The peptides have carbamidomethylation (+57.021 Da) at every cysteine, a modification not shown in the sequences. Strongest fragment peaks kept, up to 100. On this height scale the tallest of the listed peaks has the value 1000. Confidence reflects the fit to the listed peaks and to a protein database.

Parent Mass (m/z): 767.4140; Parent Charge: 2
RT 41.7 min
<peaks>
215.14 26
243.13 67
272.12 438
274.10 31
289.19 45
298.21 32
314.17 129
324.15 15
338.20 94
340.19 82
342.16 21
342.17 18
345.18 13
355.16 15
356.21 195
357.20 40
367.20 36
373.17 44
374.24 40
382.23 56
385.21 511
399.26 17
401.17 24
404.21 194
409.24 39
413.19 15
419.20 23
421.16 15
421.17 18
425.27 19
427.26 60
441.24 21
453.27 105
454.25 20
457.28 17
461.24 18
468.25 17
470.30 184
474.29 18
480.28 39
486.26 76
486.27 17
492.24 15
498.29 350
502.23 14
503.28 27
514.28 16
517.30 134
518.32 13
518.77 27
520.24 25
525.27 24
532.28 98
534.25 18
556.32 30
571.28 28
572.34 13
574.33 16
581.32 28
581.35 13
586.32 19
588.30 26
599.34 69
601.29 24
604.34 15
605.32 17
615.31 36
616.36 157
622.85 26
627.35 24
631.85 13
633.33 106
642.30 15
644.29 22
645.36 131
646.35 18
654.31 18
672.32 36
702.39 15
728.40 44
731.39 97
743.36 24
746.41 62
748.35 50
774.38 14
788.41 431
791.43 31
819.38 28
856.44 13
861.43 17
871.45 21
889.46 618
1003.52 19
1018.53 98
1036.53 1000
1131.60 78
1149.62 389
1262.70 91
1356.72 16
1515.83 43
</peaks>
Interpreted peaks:
- y3 +AAK, 289.19
- y4 +D, 404.21
- y5 +I, 517.30
- y6 +V, 616.36
- y7 +D, 731.39
- y8 +G, 788.41
- y9 +T, 889.46
- y10 +F, 1036.53
- y10²⁺, 518.77
- y11 +L, 1149.62
- y12 +L, 1262.70
- y12²⁺, 631.85
- b3 +AAE, 272.12
- b4 +L, 385.21
- b5 +L, 498.29
- b6 +F, 645.36
- b7 +T, 746.41
- y6-NH3, 599.34
- y9-H2O, 871.45
- y10-H2O, 1018.53
- y11-H2O, 1131.60
- y12-H2O²⁺, 622.85
- b4-H2O, 367.20
- b5-H2O, 480.28
- b6-H2O, 627.35
- b7-H2O, 728.40
- a5, 470.30
- internal-TGD, 274.10
- internal-AEL, 314.17
- internal-TGDV, 373.17
- internal-LLF, 374.24
- internal-FTGD, 421.17
- internal-AELL, 427.26
First choice: AAELLFTGDVIDAAK
Probability correct: 0.99
Other contenders: none in contention
Modified residues: none | Molecular formula: C69H112N16O23 | Monoisotopic mass: 1532.8086 Da | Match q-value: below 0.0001 | From protein: 3-hydroxybutyryl-CoA dehydratase (CCNA_02658, A0A0H3CCN9)

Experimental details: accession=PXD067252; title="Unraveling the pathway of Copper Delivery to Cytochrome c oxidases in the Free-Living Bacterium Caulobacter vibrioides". organism=Caulobacter vibrioides NA1000. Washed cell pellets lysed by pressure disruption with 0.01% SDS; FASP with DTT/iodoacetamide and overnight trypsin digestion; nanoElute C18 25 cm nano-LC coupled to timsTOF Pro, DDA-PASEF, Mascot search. Sample details: strain: NA1000; material: whole cells. Digestion protease: trypsin. Acquisition instrument: timsTOF Pro.